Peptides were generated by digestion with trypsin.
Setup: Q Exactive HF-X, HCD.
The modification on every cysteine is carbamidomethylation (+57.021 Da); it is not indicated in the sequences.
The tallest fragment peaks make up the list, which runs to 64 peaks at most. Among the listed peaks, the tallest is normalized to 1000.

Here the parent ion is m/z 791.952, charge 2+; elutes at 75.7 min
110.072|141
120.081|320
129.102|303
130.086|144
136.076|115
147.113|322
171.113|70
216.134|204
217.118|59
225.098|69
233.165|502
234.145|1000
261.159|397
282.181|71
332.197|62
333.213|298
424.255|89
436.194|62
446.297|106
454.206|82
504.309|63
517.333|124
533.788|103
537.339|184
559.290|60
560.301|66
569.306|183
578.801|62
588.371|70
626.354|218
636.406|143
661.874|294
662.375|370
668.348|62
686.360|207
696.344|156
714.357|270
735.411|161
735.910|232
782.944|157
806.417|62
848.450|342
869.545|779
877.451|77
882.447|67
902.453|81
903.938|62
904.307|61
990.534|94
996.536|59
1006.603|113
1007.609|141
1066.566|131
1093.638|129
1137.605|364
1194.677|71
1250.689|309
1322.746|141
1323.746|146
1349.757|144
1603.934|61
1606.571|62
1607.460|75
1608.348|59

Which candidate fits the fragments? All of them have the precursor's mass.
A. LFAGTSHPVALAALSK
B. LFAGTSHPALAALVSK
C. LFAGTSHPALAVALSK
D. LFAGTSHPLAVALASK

Candidate B, LFAGTSHPALAALVSK.

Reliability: 99%
Fragment annotation:
234.145,y2
869.545,y9
233.165,a2
261.159,b2
662.375,y14++ 13C
1137.605,b12
147.113,y1
120.081,Imm-F
1250.689,b13
129.102,y1-H2O
333.213,y3
661.874,y14++
714.357,b7
735.910,y15++ 13C
626.354,y13++
686.360,a7
216.134,y2-H2O
537.339,int PALAAL
569.306,b12++
735.411,y15++
782.944,precursor-H2O++
696.344,b7-H2O
1323.746,y14 13C
1349.757,b14
130.086,y1-NH3
1007.609,y10 13C
110.072,Imm-H
1322.746,y14
1066.566,b11
1093.638,y11
517.333,y5
1006.603,y10
446.297,y4
533.788,b11++
424.255,int PALAA
1194.677,y12
282.181,int PAL
588.371,y6
225.098,int SH
882.447,b9
560.301,b12-H2O++
332.197,b3
559.290,b6-H2O
217.118,y2-NH3